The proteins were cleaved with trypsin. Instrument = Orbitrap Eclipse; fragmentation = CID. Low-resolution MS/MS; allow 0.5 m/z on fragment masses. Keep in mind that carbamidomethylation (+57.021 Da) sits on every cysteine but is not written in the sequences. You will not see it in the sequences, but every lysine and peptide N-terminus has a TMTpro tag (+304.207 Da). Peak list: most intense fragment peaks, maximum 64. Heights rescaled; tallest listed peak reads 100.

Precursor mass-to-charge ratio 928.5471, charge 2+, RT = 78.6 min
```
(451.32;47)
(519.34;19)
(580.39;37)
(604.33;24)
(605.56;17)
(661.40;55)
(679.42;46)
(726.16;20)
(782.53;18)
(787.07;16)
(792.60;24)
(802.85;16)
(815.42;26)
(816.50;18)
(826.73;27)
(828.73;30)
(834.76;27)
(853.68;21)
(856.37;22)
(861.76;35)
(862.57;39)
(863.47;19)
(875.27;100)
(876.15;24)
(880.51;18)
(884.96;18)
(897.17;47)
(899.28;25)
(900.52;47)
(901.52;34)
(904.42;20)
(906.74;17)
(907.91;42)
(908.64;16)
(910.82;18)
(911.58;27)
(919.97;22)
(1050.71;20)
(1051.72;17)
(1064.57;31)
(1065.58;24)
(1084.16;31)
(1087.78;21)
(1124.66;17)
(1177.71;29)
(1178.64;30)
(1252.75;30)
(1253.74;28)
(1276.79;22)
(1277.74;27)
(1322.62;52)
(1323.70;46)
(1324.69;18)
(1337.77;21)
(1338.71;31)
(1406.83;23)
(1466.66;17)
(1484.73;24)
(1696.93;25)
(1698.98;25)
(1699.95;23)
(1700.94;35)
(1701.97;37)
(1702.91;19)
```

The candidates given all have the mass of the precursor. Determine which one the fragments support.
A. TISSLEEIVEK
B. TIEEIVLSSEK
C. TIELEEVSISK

The answer is A, TISSLEEIVEK.

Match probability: 99%
Annotated peaks: [(451.32, "y(1)"), (580.39, "y(2)"), (679.42, "y(3)"), (792.60, "y(4)"), (1050.71, "y(6)"), (1337.77, "y(9)"), (726.16, "y(10)++"), (519.34, "b(2)"), (1064.57, "b(7)"), (1177.71, "b(8)"), (1276.79, "b(9)"), (661.40, "y(3)-H2O"), (1051.72, "y(6) 13C"), (1065.58, "b(7) 13C")]